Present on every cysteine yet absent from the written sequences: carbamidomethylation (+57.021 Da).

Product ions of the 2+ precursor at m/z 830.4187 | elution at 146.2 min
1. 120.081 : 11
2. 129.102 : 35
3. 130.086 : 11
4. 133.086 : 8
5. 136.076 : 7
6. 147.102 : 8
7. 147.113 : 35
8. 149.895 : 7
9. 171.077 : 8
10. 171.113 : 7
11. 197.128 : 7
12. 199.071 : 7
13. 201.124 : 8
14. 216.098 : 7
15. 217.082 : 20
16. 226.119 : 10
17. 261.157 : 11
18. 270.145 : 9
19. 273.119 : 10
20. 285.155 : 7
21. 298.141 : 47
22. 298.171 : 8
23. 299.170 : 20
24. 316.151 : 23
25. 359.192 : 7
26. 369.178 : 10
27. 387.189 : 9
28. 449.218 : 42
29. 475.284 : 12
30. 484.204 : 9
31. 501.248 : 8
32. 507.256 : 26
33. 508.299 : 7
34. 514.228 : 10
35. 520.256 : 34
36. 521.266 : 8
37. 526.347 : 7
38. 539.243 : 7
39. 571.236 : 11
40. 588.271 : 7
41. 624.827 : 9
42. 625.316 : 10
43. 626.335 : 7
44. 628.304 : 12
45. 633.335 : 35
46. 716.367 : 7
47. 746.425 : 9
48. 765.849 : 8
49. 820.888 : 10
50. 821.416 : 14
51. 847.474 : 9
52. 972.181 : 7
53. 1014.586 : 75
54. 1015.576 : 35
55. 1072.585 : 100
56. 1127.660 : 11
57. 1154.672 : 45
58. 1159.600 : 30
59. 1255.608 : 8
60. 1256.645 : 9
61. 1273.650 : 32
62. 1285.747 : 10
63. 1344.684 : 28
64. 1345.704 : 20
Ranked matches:
- N(deam)TVANSPQTLLAGMNK (confidence 0.99)
Modified residues: deamidation on N1 | Elemental formula: C69H118N20O25S | Theoretical neutral mass: 1658.8298 Da | Error: -4.2 ppm | Backbone bonds with an ion: 11 of 15 | Protein match: ATP-binding cassette sub-family E member 1 (ABCE1, P61221) | Protein positions: 542-557 | Organism: Homo sapiens | Precursor neutral mass: 1658.823 Da
Fragment assignments:
1. 120.081 : 11 = ?
2. 129.102 : 35 = y1-H2O
3. 130.086 : 11 = y1-NH3
4. 133.086 : 8 = ?
5. 136.076 : 7 = ?
6. 147.102 : 8 = ?
7. 147.113 : 35 = y1
8. 149.895 : 7 = ?
9. 171.077 : 8 = ?
10. 171.113 : 7 = VA internal
11. 197.128 : 7 = ?
12. 199.071 : 7 = b2-H2O
13. 201.124 : 8 = TV internal
14. 216.098 : 7 = ?
15. 217.082 : 20 = b2
16. 226.119 : 10 = PQ internal
17. 261.157 : 11 = y2
18. 270.145 : 9 = ?
19. 273.119 : 10 = ANS internal
20. 285.155 : 7 = VAN internal
21. 298.141 : 47 = b3-H2O
22. 298.171 : 8 = ?
23. 299.170 : 20 = ?
24. 316.151 : 23 = b3
25. 359.192 : 7 = a4
26. 369.178 : 10 = b4-H2O
27. 387.189 : 9 = b4
28. 449.218 : 42 = y4
29. 475.284 : 12 = ?
30. 484.204 : 9 = b5-NH3
31. 501.248 : 8 = ?
32. 507.256 : 26 = ?
33. 508.299 : 7 = ?
34. 514.228 : 10 = ?
35. 520.256 : 34 = y5
36. 521.266 : 8 = ?
37. 526.347 : 7 = ?
38. 539.243 : 7 = ?
39. 571.236 : 11 = b6-NH3
40. 588.271 : 7 = b6
41. 624.827 : 9 = ?
42. 625.316 : 10 = ?
43. 626.335 : 7 = ?
44. 628.304 : 12 = ?
45. 633.335 : 35 = y6
46. 716.367 : 7 = ?
47. 746.425 : 9 = y7
48. 765.849 : 8 = ?
49. 820.888 : 10 = ?
50. 821.416 : 14 = prec-H2O²⁺
51. 847.474 : 9 = y8
52. 972.181 : 7 = ?
53. 1014.586 : 75 = ?
54. 1015.576 : 35 = ?
55. 1072.585 : 100 = y10
56. 1127.660 : 11 = ?
57. 1154.672 : 45 = ?
58. 1159.600 : 30 = ?
59. 1255.608 : 8 = ?
60. 1256.645 : 9 = y12-NH3
61. 1273.650 : 32 = y12
62. 1285.747 : 10 = ?
63. 1344.684 : 28 = y13
64. 1345.704 : 20 = ?

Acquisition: Origin (species): Homo sapiens. Sample details: method: Q Exactive, LC-MS/MS. Cleaved with trypsin. MS/MS fragmentation: HCD.